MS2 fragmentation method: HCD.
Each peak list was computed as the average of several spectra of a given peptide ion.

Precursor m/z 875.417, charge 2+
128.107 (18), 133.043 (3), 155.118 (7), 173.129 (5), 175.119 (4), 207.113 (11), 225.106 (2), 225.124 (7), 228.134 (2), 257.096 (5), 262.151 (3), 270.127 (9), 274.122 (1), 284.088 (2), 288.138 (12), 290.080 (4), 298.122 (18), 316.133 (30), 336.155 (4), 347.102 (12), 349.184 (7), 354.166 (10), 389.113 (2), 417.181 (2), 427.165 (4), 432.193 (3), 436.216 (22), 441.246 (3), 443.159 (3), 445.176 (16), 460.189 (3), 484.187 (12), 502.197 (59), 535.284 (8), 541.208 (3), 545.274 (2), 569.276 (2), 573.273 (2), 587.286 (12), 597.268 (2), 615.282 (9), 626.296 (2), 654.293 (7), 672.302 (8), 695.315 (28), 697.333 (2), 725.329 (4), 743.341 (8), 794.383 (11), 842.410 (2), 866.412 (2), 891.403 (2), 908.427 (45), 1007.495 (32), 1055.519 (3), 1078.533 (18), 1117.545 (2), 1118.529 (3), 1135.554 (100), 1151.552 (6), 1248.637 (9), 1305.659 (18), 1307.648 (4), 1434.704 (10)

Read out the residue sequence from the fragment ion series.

The precursor ion at m/z 875.417 carries charge 2+, so its neutral mass is 1748.819 Da.

y series | from C-terminus | start H2O + H+ (19.018):
y1 175.119: +156.101 = R
y2 262.151: +87.032 = S
y3 349.184: +87.033 = S
y4 436.216: +87.032 = S
y5 535.284: +99.068 = V
y? 695.315: +160.031 = tentatively C + G, order unknown
y? 794.383: +99.068 = V
y? 908.427: +114.044 = N
y? 1007.495: +99.068 = V
y? 1078.533: +71.038 = A
y? 1135.554: +57.021 = G
y? 1248.637: +113.083 = L/I
y? 1305.659: +57.022 = G
y? 1434.704: +129.045 = E
MH+ exceeds the last y ion by 315.12, corresponding to tentatively E + W, order unknown

Starting from a proton (1.007), the b series reads from the N-terminus:
b2 316.133: +315.126 = tentatively E + W, order unknown
b3 445.176: +129.043 = E
b4 502.197: +57.021 = G
b5 615.282: +113.085 = L/I
b6 672.302: +57.020 = G
b7 743.341: +71.039 = A
b8 842.410: +99.069 = V
b10 1055.519: +213.109 = tentatively G + R, or N + V, order unknown

From these steps alone: [315.126]EGLGAVNV[160.031]VSSSR. L = Leu or Ile.

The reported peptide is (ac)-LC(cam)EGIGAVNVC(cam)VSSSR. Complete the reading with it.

The gap of 315.126 is (ac)-LC(cam), calculated 315.125.
The gap of 160.031 is C(cam), calculated 160.031.
The whole peptide comes to 1748.819 Da, against 1748.819 measured.

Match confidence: near certain
Fragment ions:
* 1135.554 = y11
* 502.197 = b4
* 908.427 = y8
* 1007.495 = y9
* 316.133 = b2
* 695.315 = y6
* 436.216 = y4
* 298.122 = b2-18
* 128.107 = a1
* 1078.533 = y10
* 1305.659 = y13
* 445.176 = b3
* 484.187 = b4-18
* 288.138 = a2
* 347.102 = int. C(cam)EG
* 587.286 = a5
* 794.383 = y7
* 1434.704 = y14
* 615.282 = b5
* 1248.637 = y12
* 535.284 = y5
* 672.302 = b6
* 743.341 = b7
* 349.184 = y3
* 654.293 = b6-18
* 725.329 = b7-18
* 290.080 = int. C(cam)E
* 175.119 = y1
* 427.165 = b3-18
* 133.043 = imm(C(cam))
* 1118.529 = y11-17
* 460.189 = int. C(cam)EGI
* 1055.519 = b10
* 262.151 = y2
* 597.268 = b5-18
* 1117.545 = y11-18
* 417.181 = a3
* 866.412 = prec-18^2+
* 891.403 = y8-17
* 228.134 = int. GIG
* 842.410 = b8